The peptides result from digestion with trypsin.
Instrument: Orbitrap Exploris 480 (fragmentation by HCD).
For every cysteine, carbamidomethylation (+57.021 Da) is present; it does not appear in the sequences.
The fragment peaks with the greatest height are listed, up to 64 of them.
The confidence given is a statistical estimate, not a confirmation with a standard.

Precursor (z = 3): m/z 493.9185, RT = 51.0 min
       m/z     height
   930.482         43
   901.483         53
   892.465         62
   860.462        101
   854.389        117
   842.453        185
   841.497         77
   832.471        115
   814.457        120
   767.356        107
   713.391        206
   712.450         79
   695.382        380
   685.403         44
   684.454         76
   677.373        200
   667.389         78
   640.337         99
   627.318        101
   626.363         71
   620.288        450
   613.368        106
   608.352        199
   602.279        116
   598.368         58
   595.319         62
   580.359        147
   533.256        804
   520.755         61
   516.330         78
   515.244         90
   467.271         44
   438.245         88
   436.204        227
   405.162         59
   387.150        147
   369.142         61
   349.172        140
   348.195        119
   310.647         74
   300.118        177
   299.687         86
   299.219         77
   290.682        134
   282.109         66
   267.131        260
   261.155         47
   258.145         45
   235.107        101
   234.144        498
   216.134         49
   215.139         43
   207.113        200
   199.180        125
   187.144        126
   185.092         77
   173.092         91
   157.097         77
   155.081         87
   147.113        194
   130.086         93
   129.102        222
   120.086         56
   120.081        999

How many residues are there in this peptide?
Length: 14 residues.

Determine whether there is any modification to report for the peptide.
None to report.

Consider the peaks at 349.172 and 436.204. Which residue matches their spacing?
The gap comes to 87.032. The residue that fits is serine (S), residue mass 87.032.

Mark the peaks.
120.081 immonium F | 129.102 y1-H2O+ | 130.086 y1-NH3+ | 147.113 y1+ | 157.097 internal-SP-CO | 173.092 a2+ | 185.092 internal-SP | 207.113 internal-SF-CO | 216.134 y2-H2O+ | 234.144 y2+ | 235.107 internal-SF | 258.145 internal-GIS | 267.131 y5++ | 282.109 internal-PSD-H2O | 300.118 internal-PSD | 310.647 y6++ | 348.195 b7-H2O++ | 349.172 y3+ | 387.150 internal-SPSD | 436.204 y4+ | 438.245 b4-H2O+ | 515.244 y5-H2O+ | 533.256 y5+ | 598.368 a6+ | 602.279 y6-H2O+ | 608.352 b6-H2O+ | 620.288 y6+ | 626.363 b6+ | 640.337 y12++ | 685.403 a7+ | 695.382 b7-H2O+ | 713.391 b7+ | 767.356 y7+ | 832.471 a8+ | 842.453 b8-H2O+ | 854.389 y8+ | 860.462 b8+

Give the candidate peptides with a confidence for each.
{"EAVRGISFSPSDSK": 0.99}

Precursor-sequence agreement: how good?
Expected m/z 493.9195; deviation -1.9 ppm.

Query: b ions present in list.
b6, b7 and b8.

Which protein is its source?
Pre-mRNA 3' end processing protein WDR33-like isoform X1 (LOC113492866, A0A7E5VDM2), residues 227 to 240.

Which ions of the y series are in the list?
y1, y2, y3, y4, y5, y6, y7, y8 and y12.